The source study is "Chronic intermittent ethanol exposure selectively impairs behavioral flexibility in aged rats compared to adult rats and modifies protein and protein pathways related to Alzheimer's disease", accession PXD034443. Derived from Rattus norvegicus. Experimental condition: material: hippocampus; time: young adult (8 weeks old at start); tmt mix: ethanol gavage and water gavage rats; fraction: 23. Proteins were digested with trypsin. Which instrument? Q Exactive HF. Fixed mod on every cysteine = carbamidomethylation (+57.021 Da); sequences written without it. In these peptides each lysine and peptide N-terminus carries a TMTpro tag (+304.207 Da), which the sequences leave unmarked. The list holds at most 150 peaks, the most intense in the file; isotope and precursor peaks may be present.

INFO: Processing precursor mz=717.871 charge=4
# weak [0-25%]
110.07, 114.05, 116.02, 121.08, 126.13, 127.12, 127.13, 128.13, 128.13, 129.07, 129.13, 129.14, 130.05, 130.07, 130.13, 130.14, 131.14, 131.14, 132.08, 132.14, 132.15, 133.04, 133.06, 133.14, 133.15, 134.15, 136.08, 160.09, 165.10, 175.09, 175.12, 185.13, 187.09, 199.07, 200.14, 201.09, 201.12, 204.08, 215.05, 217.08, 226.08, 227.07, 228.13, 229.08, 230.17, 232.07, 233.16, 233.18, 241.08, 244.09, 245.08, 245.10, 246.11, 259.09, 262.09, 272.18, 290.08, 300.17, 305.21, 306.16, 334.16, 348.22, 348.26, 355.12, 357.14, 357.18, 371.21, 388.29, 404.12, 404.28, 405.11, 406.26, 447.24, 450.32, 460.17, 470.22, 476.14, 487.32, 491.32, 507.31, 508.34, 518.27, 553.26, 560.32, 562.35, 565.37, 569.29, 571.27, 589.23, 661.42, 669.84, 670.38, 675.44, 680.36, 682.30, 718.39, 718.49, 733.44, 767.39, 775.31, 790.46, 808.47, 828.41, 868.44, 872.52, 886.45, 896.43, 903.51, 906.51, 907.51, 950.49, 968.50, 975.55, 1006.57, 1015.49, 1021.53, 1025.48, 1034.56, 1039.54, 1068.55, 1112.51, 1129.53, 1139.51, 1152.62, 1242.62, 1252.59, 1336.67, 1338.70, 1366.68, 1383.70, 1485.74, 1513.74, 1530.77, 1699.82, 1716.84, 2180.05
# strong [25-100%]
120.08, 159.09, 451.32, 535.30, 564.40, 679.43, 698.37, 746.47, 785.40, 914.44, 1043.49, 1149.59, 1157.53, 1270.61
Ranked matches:
* TEYSEENLLFWLACEDLK: 0.99
Matched intensity: 81%
Bonds covered: 17 of 17
Source protein: Regulator of G-protein signaling 17 (Predicted), isoform CRA_a (Rgs17, A6KIP2)
Location: 104-121
Peak assignments:
m/z 451.32: y1
m/z 564.40: y2
m/z 679.43: y3
m/z 808.47: y4
m/z 968.50: y5
m/z 1039.54: y6
m/z 1152.62: y7
m/z 1338.70: y8
m/z 406.26: b1
m/z 535.30: b2
m/z 698.37: b3
m/z 785.40: b4
m/z 914.44: b5
m/z 1043.49: b6
m/z 1157.53: b7
m/z 1270.61: b8
m/z 1383.70: b9
m/z 1530.77: b10
m/z 1716.84: b11
m/z 661.42: y3-H2O
m/z 790.46: y4-H2O
m/z 950.49: y5-H2O
m/z 1021.53: y6-H2O
m/z 680.36: b3-H2O
m/z 767.39: b4-H2O
m/z 896.43: b5-H2O
m/z 1025.48: b6-H2O
m/z 1139.51: b7-H2O
m/z 1252.59: b8-H2O
m/z 1366.68: b9-NH3
m/z 1513.74: b10-NH3
m/z 1699.82: b11-NH3
m/z 507.31: a2
m/z 670.38: a3
m/z 886.45: a5
m/z 1015.49: a6
m/z 1129.53: a7
m/z 1242.62: a8
m/z 185.13: internal LA
m/z 199.07: internal SE-H2O
m/z 200.14: internal NL-CO
m/z 204.08: internal AC-CO
m/z 217.08: internal SE
m/z 226.08: internal EN-H2O
m/z 227.07: internal ED-H2O
m/z 228.13: internal NL
m/z 232.07: internal AC
m/z 241.08: internal EE-H2O
m/z 244.09: internal EN
m/z 245.08: internal ED
m/z 259.09: internal EE
m/z 262.09: internal CE-CO
m/z 272.18: internal WL-CO
m/z 290.08: internal CE
m/z 300.17: internal WL
m/z 306.16: internal FW-CO
m/z 334.16: internal FW
m/z 357.18: internal ENL
m/z 371.21: internal WLA
m/z 405.11: internal CED
m/z 447.24: internal LFW
m/z 460.17: internal SEEN
m/z 476.14: internal ACED
m/z 518.27: internal FWLA
m/z 560.32: internal LLFW
m/z 120.08: immonium F
m/z 133.04: immonium C(cam)
m/z 136.08: immonium Y
m/z 159.09: immonium W
m/z 305.21: tag ion
m/z 126.13: tag reporter
m/z 127.12: tag reporter
m/z 127.13: tag reporter
m/z 128.13: tag reporter
m/z 128.13: tag reporter
m/z 129.13: tag reporter
m/z 129.14: tag reporter
m/z 130.13: tag reporter
m/z 130.14: tag reporter
m/z 131.14: tag reporter
m/z 131.14: tag reporter
m/z 132.14: tag reporter
m/z 132.15: tag reporter
m/z 133.14: tag reporter
m/z 133.15: tag reporter
m/z 134.15: tag reporter
m/z 121.08: immonium F iso1
m/z 160.09: immonium W iso1
m/z 245.10: internal EN iso1